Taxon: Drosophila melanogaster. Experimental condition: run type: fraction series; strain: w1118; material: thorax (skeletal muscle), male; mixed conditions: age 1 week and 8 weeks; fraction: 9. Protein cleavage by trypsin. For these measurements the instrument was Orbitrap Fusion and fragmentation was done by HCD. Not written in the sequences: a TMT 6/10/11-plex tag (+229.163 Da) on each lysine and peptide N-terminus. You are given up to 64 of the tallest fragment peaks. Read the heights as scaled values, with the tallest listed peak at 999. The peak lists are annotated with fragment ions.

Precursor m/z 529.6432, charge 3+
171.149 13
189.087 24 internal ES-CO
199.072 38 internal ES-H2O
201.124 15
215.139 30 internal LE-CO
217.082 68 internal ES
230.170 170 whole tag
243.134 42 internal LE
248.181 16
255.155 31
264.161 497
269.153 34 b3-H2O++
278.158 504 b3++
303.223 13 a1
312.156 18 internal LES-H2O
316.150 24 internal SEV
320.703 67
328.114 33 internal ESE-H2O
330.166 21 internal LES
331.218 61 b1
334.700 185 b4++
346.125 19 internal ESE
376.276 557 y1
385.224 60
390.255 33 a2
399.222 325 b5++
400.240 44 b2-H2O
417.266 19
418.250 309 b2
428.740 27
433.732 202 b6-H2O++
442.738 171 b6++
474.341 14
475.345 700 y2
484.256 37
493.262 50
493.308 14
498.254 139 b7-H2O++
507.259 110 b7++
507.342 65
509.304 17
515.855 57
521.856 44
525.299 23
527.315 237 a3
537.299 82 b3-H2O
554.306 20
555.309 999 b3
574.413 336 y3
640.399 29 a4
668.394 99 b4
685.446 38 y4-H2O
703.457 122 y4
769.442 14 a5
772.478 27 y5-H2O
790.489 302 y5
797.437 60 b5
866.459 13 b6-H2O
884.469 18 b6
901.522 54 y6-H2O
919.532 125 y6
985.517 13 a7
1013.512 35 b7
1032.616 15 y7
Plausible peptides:
  TSHLESEVVK [confident]
PTMs: only the fixed ones
Precursor error: -0.2 ppm
Share of listed intensity explained: 86%
Bonds covered: 9 of 9
Species: Drosophila melanogaster
Measured neutral mass: 1585.908 Da
Residues the ladder does not order: none